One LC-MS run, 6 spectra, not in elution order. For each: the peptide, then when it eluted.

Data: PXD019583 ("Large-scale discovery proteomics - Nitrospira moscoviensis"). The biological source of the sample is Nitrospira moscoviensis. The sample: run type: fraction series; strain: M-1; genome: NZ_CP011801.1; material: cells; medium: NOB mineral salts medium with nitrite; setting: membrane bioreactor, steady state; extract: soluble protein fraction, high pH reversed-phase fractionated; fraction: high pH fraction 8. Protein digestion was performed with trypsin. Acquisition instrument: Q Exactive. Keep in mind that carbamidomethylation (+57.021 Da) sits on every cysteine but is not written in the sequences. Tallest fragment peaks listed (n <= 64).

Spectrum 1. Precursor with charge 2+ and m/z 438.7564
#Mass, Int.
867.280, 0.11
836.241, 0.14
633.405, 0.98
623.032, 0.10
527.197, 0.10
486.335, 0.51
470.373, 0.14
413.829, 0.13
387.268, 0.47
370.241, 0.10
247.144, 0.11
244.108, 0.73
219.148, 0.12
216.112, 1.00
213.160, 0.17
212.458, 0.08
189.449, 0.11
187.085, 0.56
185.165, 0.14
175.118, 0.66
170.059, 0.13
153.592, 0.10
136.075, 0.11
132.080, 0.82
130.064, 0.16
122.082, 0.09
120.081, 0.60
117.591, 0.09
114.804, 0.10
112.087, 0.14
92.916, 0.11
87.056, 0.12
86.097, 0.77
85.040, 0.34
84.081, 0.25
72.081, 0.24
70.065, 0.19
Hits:
1) GWFVLVR (confidence 99%)
Assignments:
a2	216.11
y5	633.41
Imm-L/I	86.10
b2	244.11
y1	175.12
Imm-F	120.08
y4	486.34
y3	387.27
Imm-V	72.08
int(VL)	213.16
Imm-R-NH3	112.09
int(VL-CO)	185.17
int(FV-CO)	219.15
int(FV)	247.14
y3-NH3	370.24
Retention time: 70.4 min

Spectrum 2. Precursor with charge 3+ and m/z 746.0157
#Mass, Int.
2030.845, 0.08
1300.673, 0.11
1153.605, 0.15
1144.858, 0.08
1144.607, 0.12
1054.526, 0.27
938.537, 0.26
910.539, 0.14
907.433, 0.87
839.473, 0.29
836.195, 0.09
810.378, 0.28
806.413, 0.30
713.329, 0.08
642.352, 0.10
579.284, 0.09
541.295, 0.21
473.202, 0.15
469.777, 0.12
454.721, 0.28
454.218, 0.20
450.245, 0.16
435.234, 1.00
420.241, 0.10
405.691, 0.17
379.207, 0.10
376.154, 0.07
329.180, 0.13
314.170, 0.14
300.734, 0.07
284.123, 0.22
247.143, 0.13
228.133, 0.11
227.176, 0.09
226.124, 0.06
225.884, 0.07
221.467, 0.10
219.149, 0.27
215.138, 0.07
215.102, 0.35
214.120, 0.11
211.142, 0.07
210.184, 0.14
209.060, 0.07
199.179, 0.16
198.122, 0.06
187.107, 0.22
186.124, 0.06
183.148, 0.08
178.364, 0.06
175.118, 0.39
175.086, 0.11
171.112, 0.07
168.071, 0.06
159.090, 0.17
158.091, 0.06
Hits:
1) DVVNLTPADMCLPPYDPYR (confidence 99%)
Assignments:
y3	435.23
y7	907.43
y1	175.12
b2	215.10
y6	810.38
int(PAD)	284.12
a2	187.11
b5	541.30
y7++	454.22
y6++	405.69
int(PPYD)	473.20
b3	314.17
int(NLT)	329.18
int(NL)	228.13
int(VN)	214.12
b6	642.35
int(LP-CO)	183.15
y5	713.33
int(LT)	215.14
int(LP)	211.14
y1-NH3	158.09
int(VN-CO)	186.12
Retention time: 95.6 min

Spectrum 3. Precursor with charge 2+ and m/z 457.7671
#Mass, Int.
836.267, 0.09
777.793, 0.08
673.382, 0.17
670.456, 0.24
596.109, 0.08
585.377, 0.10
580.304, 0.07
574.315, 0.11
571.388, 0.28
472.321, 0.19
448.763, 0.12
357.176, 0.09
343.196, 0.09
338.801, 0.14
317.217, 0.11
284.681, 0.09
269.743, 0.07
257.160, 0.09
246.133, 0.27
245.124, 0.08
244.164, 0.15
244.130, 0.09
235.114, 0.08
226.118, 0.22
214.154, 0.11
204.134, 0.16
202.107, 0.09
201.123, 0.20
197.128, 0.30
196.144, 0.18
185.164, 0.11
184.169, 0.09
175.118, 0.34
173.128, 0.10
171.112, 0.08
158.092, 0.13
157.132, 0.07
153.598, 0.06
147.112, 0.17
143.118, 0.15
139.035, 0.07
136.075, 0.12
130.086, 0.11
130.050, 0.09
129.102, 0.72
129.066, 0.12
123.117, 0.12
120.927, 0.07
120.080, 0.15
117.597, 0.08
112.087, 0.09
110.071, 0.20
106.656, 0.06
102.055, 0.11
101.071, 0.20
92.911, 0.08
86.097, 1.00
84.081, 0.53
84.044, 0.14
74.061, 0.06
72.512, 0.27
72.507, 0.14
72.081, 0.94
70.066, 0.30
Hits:
1) QLVEQLGK (confidence 99%)
Assignments:
Imm-L/I	86.10
Imm-V	72.08
y1-H2O	129.10
Imm-K-NH3	84.08
a1	101.07
y1	147.11
y6	673.38
y2	204.13
Imm-E-H2O	84.04
parent-H2O++	448.76
y1-NH3	130.09
y5	574.32
Imm-E	102.06
a2	214.15
y3	317.22
int(VEQ)	357.18
b5-H2O	580.30
Likely interfering peptide: DKVVALIR (2+), giving y1 175.12, b2 244.13, b3 343.20, y4 472.32, y5 571.39, y6 670.46
Retention time: 26.7 min

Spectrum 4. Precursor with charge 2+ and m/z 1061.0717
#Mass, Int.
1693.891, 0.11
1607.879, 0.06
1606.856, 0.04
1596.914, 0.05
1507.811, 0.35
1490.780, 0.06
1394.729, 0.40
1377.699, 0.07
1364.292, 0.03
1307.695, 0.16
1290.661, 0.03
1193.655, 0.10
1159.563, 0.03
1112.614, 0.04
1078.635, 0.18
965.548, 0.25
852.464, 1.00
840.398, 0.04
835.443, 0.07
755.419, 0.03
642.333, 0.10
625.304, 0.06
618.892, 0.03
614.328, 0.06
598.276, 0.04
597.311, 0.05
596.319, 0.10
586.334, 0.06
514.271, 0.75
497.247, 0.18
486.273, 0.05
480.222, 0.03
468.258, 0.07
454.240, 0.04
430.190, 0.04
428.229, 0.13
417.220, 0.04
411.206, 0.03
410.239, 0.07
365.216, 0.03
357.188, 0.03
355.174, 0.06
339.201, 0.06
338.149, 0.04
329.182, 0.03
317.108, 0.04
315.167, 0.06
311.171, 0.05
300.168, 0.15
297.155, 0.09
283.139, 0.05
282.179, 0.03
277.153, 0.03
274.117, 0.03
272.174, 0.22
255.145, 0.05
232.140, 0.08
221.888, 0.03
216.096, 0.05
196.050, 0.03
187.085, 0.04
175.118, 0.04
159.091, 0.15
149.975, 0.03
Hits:
1) WLQSVISNDILPLQPGQGR (confidence 99%)
Assignments:
y8	852.46
y5	514.27
y13	1394.73
y14	1507.81
y9	965.55
a2	272.17
y10	1078.64
b4-H2O	497.25
y12	1307.70
Imm-W	159.09
b2	300.17
b3	428.23
y16	1693.89
y11	1193.66
b5-H2O	596.32
y6	642.33
int(QSV-H2O)	297.16
y2	232.14
y8-NH3	835.44
y13-NH3	1377.70
b5	614.33
int(PLQ)	339.20
int(QSV)	315.17
b14	1607.88
y6-NH3	625.30
y14-NH3	1490.78
a5	586.33
int(QS)	216.10
b5-NH3	597.31
int(QPG)	283.14
int(LQS-H2O)	311.17
int(ISND)	430.19
y1	175.12
int(SND)	317.11
y4	417.22
b3-NH3	411.21
y12-NH3	1290.66
y7	755.42
int(LQS)	329.18
Retention time: 93.5 min

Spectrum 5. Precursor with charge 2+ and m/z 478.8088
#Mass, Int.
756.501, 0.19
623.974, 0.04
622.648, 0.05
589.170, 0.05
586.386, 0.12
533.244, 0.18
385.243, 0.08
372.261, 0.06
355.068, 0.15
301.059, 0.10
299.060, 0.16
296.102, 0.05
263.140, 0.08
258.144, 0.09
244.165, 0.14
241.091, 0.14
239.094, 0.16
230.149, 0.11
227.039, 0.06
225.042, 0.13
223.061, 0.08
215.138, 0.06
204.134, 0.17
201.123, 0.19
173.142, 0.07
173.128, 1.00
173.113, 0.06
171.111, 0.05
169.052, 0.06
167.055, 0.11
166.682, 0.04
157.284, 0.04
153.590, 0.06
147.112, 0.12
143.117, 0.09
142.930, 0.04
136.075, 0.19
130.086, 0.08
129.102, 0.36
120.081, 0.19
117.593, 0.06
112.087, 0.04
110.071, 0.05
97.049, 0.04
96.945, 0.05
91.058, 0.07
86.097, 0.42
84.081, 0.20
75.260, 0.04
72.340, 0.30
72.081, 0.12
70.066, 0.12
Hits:
1) SIGILTKPK (confidence 99%)
Assignments:
a2	173.13
Imm-L/I	86.10
y1-H2O	129.10
Imm-K-NH3	84.08
y7	756.50
b2	201.12
y2	244.17
y5	586.39
y1	147.11
Imm-P	70.07
a3	230.15
b3	258.14
y1-NH3	130.09
int(GILT)	385.24
y3	372.26
Retention time: 21.8 min

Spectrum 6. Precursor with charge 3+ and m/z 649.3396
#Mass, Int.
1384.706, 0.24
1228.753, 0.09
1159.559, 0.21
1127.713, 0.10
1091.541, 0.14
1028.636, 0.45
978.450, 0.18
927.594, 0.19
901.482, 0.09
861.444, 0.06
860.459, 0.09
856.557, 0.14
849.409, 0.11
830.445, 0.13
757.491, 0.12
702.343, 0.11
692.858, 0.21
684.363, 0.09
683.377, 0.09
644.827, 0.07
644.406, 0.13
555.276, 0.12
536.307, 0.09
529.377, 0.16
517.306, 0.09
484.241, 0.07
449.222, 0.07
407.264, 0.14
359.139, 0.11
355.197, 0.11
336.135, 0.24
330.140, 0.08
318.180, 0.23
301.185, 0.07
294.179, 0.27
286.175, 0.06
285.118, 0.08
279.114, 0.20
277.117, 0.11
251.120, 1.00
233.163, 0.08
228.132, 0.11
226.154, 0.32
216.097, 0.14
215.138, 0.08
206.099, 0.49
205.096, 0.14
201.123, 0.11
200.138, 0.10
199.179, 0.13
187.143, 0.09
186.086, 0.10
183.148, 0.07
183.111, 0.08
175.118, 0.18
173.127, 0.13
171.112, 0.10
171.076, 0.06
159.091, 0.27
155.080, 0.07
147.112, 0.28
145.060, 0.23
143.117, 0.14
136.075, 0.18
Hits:
1) MFGLIPKEEAFFELFK (confidence 99%)
Assignments:
a2	251.12
y1	147.11
y2	294.18
y11	1384.71
b3	336.14
int(FGL)	318.18
y11++	692.86
y9	1159.56
b2	279.11
y3	407.26
y6	830.45
int(PKEEA)	555.28
int(PKE)	355.20
int(PKEEAF)	702.34
y4	536.31
y7	901.48
y5	683.38
int(PKEE)	484.24
b4	449.22
Likely interfering peptide: SGANLGSMTVTAVLDLLRK (3+), giving b2 145.06, b3 216.10, b4 330.14, y4 529.38, y5 644.41, y6 757.49, y7 856.56, y8 927.59, y9 1028.64, y10 1127.71, y11 1228.75
Retention time: 101.9 min